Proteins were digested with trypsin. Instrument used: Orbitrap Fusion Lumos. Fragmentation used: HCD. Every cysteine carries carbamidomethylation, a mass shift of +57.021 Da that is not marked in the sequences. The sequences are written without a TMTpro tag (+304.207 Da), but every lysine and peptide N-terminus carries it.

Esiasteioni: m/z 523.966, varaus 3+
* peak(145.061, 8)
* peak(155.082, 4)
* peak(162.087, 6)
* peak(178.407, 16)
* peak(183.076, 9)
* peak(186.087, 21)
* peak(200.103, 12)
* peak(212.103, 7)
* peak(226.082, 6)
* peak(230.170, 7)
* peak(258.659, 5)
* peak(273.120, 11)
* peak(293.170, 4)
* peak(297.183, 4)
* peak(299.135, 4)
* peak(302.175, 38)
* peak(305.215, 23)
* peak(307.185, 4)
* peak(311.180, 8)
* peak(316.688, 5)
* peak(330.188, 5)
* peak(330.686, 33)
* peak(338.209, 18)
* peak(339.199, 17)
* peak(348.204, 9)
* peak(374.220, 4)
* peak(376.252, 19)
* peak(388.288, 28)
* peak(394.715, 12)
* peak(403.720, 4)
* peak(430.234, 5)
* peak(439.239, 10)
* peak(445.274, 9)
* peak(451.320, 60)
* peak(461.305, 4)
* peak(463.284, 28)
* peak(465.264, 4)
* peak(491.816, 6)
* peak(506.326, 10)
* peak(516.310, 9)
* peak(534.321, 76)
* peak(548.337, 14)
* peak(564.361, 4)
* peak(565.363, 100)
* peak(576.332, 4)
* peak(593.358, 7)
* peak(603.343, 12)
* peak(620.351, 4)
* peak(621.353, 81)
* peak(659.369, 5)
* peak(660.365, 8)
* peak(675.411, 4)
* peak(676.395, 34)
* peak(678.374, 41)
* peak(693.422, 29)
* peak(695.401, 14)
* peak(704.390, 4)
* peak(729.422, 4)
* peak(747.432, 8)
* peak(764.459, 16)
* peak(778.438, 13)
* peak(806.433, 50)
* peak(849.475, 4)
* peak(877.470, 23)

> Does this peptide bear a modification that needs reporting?
The answer is no.

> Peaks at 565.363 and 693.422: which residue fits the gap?
With a residue mass of 128.059, glutamine (Q) matches the gap of 128.059.

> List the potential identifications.
ASASGQAQNK
How sure: almost certain

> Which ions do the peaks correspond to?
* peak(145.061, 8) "int SG"
* peak(155.082, 4) "n/a"
* peak(162.087, 6) "n/a"
* peak(178.407, 16) "n/a"
* peak(183.076, 9) "n/a"
* peak(186.087, 21) "int GQ"
* peak(200.103, 12) "int QA"
* peak(212.103, 7) "n/a"
* peak(226.082, 6) "n/a"
* peak(230.170, 7) "n/a"
* peak(258.659, 5) "n/a"
* peak(273.120, 11) "int SGQ"
* peak(293.170, 4) "n/a"
* peak(297.183, 4) "n/a"
* peak(299.135, 4) "n/a"
* peak(302.175, 38) "n/a"
* peak(305.215, 23) "cleaved tag"
* peak(307.185, 4) "n/a"
* peak(311.180, 8) "n/a"
* peak(316.688, 5) "n/a"
* peak(330.188, 5) "n/a"
* peak(330.686, 33) "n/a"
* peak(338.209, 18) "n/a"
* peak(339.199, 17) "n/a"
* peak(348.204, 9) "n/a"
* peak(374.220, 4) "y4-NH3^2"
* peak(376.252, 19) "b1"
* peak(388.288, 28) "n/a"
* peak(394.715, 12) "n/a"
* peak(403.720, 4) "n/a"
* peak(430.234, 5) "n/a"
* peak(439.239, 10) "n/a"
* peak(445.274, 9) "b2-H2O"
* peak(451.320, 60) "y1"
* peak(461.305, 4) "n/a"
* peak(463.284, 28) "b2"
* peak(465.264, 4) "n/a"
* peak(491.816, 6) "n/a"
* peak(506.326, 10) "a3"
* peak(516.310, 9) "b3-H2O"
* peak(534.321, 76) "b3"
* peak(548.337, 14) "y2-NH3"
* peak(564.361, 4) "n/a"
* peak(565.363, 100) "y2"
* peak(576.332, 4) "n/a"
* peak(593.358, 7) "a4"
* peak(603.343, 12) "b4-H2O"
* peak(620.351, 4) "n/a"
* peak(621.353, 81) "b4"
* peak(659.369, 5) "n/a"
* peak(660.365, 8) "b5-H2O"
* peak(675.411, 4) "y3-H2O"
* peak(676.395, 34) "y3-NH3"
* peak(678.374, 41) "b5"
* peak(693.422, 29) "y3"
* peak(695.401, 14) "n/a"
* peak(704.390, 4) "n/a"
* peak(729.422, 4) "n/a"
* peak(747.432, 8) "y4-NH3"
* peak(764.459, 16) "y4"
* peak(778.438, 13) "a6"
* peak(806.433, 50) "b6"
* peak(849.475, 4) "a7"
* peak(877.470, 23) "b7"

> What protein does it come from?
Rho guanine nucleotide exchange factor 10-like protein (ARHGEF10L, Q9HCE6), residues 635 to 644.

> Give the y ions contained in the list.
y1, y2, y3 and y4.